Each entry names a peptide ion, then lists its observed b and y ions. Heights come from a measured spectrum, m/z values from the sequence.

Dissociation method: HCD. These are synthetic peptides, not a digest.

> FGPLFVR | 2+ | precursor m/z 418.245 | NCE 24
175.119	30	y1
205.097	100	b2
274.187	40	y2
302.150	30	b3
316.200	999	y5++
344.711	90	y6++
421.256	250	y3
534.340	140	y4
631.393	240	y5
688.414	270	y6

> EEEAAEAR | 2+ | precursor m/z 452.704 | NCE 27
175.119	60	y1
223.622	30	y4++
246.156	579	y2
259.092	210	b2
259.140	40	y5++
375.199	759	y3
388.135	40	b3
446.236	999	y4
517.273	819	y5
646.315	919	y6
775.358	40	y7

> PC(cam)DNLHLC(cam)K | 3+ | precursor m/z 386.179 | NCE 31
147.113	390	y1
258.091	230	b2
279.147	340	y4++
307.143	999	y2
335.689	40	y5++
369.155	400	b6++
373.118	230	b3
392.710	120	y6++
420.228	699	y3
425.697	100	b7++
450.224	130	y7++
487.161	549	b4
505.713	40	b8++
530.239	549	y8++
557.286	659	y4
600.245	370	b5
670.370	160	y5
737.304	130	b6
784.413	200	y6
850.388	10	b7
899.440	120	y7

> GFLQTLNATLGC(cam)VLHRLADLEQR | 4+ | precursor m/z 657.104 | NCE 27
205.097	500	b2
273.156	112	y4++
303.178	125	y2
318.181	450	b3
545.304	137	y4
569.310	150	y9++
656.028	387	b18+++
693.709	400	y18+++
694.370	125	b19+++
727.392	999	y19+++
755.401	162	y12++
770.078	549	y20+++
783.912	662	y13++
807.773	237	y21+++
840.454	262	y14++
890.978	387	y15++
891.478	312	b16++
926.497	225	y16++
983.518	575	y17++
1040.060	187	y18++
1090.584	162	y19++

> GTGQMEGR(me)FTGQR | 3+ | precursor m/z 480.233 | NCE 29
159.076	100	b2
175.119	30	y1
360.199	30	y3
416.193	30	b8++
418.230	220	y7++
461.247	40	y4
482.752	330	y8++
548.272	589	y9++
608.315	20	y5
612.301	150	y10++
632.791	40	b12++
640.812	999	y11++

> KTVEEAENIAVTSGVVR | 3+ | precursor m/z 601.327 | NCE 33
175.119	320	y1
230.150	20	b2
274.187	50	y2
309.682	30	y6++
329.218	30	b3
373.256	30	y3
394.195	30	b7++
430.277	290	y4
451.217	140	b8++
458.261	50	b4
507.759	120	b9++
517.309	450	y5
543.277	40	b10++
587.304	100	b5
592.812	20	b11++
618.357	999	y6
643.335	20	b12++
658.341	140	b6
717.425	769	y7
786.915	30	y15++
787.383	220	b7
788.462	559	y8
837.439	20	y16++
901.426	589	b8
1014.510	140	b9
1085.547	110	b10

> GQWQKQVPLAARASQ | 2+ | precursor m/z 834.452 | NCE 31
186.087	165	b2
372.167	124	b3
461.247	51	y4
500.225	62	b4
532.284	72	y5
533.296	21	b9++
584.844	62	y11++
603.321	62	y6
604.333	21	b11++
628.320	31	b5
648.873	21	y12++
716.405	21	y7
741.912	82	y13++
756.379	134	b6
813.458	999	y8
855.447	155	b7
912.526	268	y9
1040.585	360	y10
1168.680	227	y11
1296.738	51	y12

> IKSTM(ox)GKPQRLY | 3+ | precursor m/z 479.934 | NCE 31
182.081	110	y1
242.186	80	b2
329.218	20	b3
338.692	110	y5++
431.251	20	y7++
451.266	20	y3
494.268	20	b9++
504.768	90	y8++
555.292	100	y9++
579.325	20	y4
598.808	999	y10++
634.323	10	b6
662.856	529	y11++
676.378	529	y5
804.473	20	y6
861.494	70	y7

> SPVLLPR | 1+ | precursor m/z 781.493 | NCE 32
175.119	110	y1
272.172	579	y2
284.160	549	b3
385.256	100	y3
397.245	999	b4
510.329	490	b5

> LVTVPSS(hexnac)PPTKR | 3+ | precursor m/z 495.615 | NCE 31
175.119	90	y1
213.160	999	b2
299.687	70	y5++
314.207	629	b3
413.276	40	b4
501.314	50	y4
536.785	579	y8++
586.320	50	y9++
598.367	420	y5
636.843	20	y10++
888.479	20	y6
975.511	50	y7
1072.563	490	y8